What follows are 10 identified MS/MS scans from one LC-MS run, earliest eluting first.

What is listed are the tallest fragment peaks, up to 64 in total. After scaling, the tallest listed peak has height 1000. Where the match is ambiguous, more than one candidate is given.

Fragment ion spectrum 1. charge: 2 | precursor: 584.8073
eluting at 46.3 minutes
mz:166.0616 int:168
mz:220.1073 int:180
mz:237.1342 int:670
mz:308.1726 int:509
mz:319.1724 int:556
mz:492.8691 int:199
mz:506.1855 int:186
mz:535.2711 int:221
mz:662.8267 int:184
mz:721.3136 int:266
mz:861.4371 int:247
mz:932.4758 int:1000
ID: VHAVNITDGSR
Estimated confidence: 0.90
Matched intensity: 73%
Cleavages seen: 4 of 10
Fragment matches: 237.1342 [b2], 308.1726 [b3], 319.1724 [y3], 535.2711 [y10²⁺], 861.4371 [y8], 932.4758 [y9]

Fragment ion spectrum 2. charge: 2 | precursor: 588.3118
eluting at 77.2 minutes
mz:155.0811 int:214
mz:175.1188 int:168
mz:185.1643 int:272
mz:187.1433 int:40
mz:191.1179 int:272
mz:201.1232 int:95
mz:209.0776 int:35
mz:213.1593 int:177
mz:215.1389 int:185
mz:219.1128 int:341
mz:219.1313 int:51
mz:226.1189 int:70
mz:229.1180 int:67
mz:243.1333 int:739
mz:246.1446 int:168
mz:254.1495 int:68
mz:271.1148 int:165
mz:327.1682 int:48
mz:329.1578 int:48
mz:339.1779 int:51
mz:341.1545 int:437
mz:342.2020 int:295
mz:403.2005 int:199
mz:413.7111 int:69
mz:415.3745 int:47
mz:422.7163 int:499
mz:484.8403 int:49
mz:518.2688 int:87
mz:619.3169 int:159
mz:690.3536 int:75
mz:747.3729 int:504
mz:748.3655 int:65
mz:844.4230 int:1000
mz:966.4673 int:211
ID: AFIPGATGQTGR
Estimated confidence: 0.99
Matched intensity: 50%
Cleavages seen: 7 of 11
Fragment matches: 155.0811 [int(PG)], 175.1188 [y1], 191.1179 [a2], 219.1128 [b2], 226.1189 [int(PGA)], 327.1682 [int(PGAT)], 413.7111 [y9-H2O²⁺], 422.7163 [y9²⁺], 518.2688 [y5], 619.3169 [y6], 690.3536 [y7], 747.3729 [y8], 844.4230 [y9]

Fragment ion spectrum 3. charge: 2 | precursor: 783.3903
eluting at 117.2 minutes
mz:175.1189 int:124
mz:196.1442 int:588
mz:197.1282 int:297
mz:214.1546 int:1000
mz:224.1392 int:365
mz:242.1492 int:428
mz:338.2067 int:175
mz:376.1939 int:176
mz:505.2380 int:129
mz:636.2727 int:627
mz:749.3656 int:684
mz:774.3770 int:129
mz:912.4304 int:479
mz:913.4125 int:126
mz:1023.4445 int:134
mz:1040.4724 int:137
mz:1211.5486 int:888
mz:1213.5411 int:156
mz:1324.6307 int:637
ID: QILGNQYIMESNR
Estimated confidence: 0.99
Matched intensity: 84%
Cleavages seen: 9 of 12
Fragment matches: 175.1189 [y1], 214.1546 [a2], 224.1392 [b2-H2O], 242.1492 [b2], 338.2067 [b3-NH3], 376.1939 [y3], 505.2380 [y4], 636.2727 [y5], 749.3656 [y6], 774.3770 [p-H2O²⁺], 912.4304 [y7], 1023.4445 [y8-NH3], 1040.4724 [y8], 1211.5486 [y10], 1324.6307 [y11]

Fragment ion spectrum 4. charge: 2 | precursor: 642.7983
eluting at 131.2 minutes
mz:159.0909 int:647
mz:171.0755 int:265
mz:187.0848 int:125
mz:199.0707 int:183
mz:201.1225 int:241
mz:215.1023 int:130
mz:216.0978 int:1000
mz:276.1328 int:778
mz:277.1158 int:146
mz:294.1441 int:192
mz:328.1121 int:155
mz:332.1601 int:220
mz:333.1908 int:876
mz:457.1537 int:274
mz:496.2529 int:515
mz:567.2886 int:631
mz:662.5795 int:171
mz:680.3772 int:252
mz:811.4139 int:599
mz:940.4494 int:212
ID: TNEEMIAYWK
Estimated confidence: 0.99
Matched intensity: 70%
Cleavages seen: 7 of 9
Fragment matches: 159.0909 [immonium W], 199.0707 [b2-NH3], 216.0978 [b2], 328.1121 [b3-NH3], 333.1908 [y2], 457.1537 [b4-NH3], 496.2529 [y3], 567.2886 [y4], 680.3772 [y5], 811.4139 [y6], 940.4494 [y7]

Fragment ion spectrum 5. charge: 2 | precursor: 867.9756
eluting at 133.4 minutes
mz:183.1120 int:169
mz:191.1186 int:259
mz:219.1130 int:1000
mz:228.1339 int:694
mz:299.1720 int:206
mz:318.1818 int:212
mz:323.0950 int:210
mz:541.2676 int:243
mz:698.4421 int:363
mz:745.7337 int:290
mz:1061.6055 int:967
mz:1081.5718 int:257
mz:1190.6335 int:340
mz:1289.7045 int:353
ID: FAVQVEPEHPILIDK
Estimated confidence: 0.90
Matched intensity: 79%
Cleavages seen: 6 of 14
Fragment matches: 191.1186 [a2], 219.1130 [b2], 228.1339 [int(VQ)], 299.1720 [int(AVQ)], 318.1818 [b3], 698.4421 [y6], 1061.6055 [y9], 1190.6335 [y10], 1289.7045 [y11]

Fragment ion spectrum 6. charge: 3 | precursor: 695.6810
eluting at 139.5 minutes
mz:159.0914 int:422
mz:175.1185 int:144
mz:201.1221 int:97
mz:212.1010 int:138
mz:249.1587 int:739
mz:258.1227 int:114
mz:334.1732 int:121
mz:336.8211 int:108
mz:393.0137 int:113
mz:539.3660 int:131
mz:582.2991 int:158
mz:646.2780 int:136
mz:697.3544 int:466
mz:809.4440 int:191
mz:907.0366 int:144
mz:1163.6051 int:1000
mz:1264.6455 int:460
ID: IYGTAWETPEQLTEYKR
Estimated confidence: 0.90
Matched intensity: 81%
Cleavages seen: 6 of 16
Fragment matches: 159.0914 [immonium W], 175.1185 [y1], 249.1587 [a2], 258.1227 [int(AW)], 334.1732 [b3], 582.2991 [y9²⁺], 697.3544 [y11²⁺], 809.4440 [y6], 1163.6051 [y9], 1264.6455 [y10]

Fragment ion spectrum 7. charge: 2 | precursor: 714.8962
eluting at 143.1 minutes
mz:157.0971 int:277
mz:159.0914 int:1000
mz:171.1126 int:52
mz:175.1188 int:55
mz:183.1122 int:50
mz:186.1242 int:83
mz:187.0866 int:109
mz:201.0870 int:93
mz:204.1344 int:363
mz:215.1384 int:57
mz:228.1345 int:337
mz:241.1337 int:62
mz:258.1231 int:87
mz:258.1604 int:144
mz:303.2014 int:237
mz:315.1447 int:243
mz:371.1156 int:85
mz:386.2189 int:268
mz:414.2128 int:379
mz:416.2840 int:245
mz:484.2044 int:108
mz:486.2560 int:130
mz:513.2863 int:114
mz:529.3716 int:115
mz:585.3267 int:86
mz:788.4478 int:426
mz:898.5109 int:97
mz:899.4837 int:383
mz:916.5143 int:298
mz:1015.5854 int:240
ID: VGAWVQSGDILVGK
Estimated confidence: 0.99
Matched intensity: 83%
Cleavages seen: 9 of 13
Fragment matches: 157.0971 [b2], 159.0914 [immonium W], 186.1242 [y2-H2O], 204.1344 [y2], 228.1345 [b3], 258.1231 [int(AW)], 303.2014 [y3], 315.1447 [int(GAW)], 386.2189 [y8-NH3²⁺], 414.2128 [b4], 416.2840 [y4], 513.2863 [b5], 529.3716 [y5], 788.4478 [y8], 898.5109 [y9-H2O], 899.4837 [y9-NH3], 916.5143 [y9], 1015.5854 [y10]

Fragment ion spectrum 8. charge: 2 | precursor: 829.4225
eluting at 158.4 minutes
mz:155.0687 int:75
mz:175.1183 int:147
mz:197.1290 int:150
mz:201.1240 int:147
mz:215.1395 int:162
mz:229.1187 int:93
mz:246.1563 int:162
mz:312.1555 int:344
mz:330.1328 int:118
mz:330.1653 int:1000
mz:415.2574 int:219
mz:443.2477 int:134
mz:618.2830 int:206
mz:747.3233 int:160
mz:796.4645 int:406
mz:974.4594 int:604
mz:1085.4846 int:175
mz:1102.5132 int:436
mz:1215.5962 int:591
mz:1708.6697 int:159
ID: ITDILQNLEENEAR
Estimated confidence: 0.99
Matched intensity: 86%
Cleavages seen: 9 of 13
Fragment matches: 175.1183 [y1], 197.1290 [b2-H2O], 201.1240 [int(DI-CO)], 215.1395 [b2], 229.1187 [int(DI)], 246.1563 [y2], 312.1555 [b3-H2O], 330.1653 [b3], 415.2574 [a4], 443.2477 [b4], 618.2830 [y5], 747.3233 [y6], 974.4594 [y8], 1085.4846 [y9-NH3], 1102.5132 [y9], 1215.5962 [y10]

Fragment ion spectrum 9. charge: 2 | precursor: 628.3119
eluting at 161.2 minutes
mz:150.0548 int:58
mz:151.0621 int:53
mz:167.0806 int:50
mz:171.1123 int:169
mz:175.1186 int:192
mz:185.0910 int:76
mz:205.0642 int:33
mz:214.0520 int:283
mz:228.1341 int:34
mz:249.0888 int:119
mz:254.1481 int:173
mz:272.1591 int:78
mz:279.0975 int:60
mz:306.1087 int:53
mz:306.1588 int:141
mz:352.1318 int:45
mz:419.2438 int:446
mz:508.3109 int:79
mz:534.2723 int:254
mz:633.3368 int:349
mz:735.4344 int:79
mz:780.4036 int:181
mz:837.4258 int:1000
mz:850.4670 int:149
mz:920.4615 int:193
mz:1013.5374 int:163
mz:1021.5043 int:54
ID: GITM(ox)GFVDLMR
Estimated confidence: 0.99
Matched intensity: 76%
Cleavages seen: 9 of 10
Fragment matches: 171.1123 [b2], 175.1186 [y1], 205.0642 [int(M(ox)G)], 249.0888 [int(TM(ox))], 254.1481 [b3-H2O], 272.1591 [b3], 306.1087 [int(TM(ox)G)], 306.1588 [y2], 352.1318 [int(M(ox)GF)], 419.2438 [y3], 534.2723 [y4], 633.3368 [y5], 780.4036 [y6], 837.4258 [y7], 920.4615 [y8-CH4SO], 1021.5043 [y9-CH4SO]

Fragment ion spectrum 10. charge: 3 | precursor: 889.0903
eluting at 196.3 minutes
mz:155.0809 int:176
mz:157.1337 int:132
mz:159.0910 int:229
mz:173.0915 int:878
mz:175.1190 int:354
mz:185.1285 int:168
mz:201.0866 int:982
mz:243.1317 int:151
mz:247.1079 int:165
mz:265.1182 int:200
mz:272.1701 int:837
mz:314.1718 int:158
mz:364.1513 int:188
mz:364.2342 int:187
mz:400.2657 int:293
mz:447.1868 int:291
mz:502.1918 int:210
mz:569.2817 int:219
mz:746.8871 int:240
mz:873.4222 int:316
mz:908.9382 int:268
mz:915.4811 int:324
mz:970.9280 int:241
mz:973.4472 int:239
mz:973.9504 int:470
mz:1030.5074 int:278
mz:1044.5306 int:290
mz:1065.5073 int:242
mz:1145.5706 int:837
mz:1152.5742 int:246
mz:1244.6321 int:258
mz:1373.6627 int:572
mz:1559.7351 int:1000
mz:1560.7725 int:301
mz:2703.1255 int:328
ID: AEYTAAIEAWGEEVTEC(cam)LNQKPR
Estimated confidence: 0.99
Matched intensity: 82%
Cleavages seen: 15 of 22
Fragment matches: 157.1337 [int(AI-CO)], 159.0910 [immonium W], 173.0915 [a2], 175.1190 [y1], 185.1285 [int(AI)], 201.0866 [b2], 243.1317 [int(IE)], 247.1079 [int(YT-H2O)], 265.1182 [int(YT)], 272.1701 [y2], 314.1718 [int(AIE)], 364.1513 [b3], 400.2657 [y3], 447.1868 [b4-H2O], 502.1918 [int(WGEE)], 873.4222 [y14²⁺], 908.9382 [y15²⁺], 915.4811 [y7], 973.4472 [y16²⁺], 973.9504 [y16²⁺ M+1], 1044.5306 [y8], 1065.5073 [y18²⁺], 1145.5706 [y9], 1244.6321 [y10], 1373.6627 [y11], 1559.7351 [y13]

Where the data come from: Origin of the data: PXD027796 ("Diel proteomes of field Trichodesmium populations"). Recorded for this sample: organism: Trichodesmium; material: colonies of mixed morphology; setting: open ocean surface, subtropical Atlantic; extract: SDS protein extract, tryptic digest. Enzymatic digestion was performed using trypsin. Spectra from Q Exactive HF.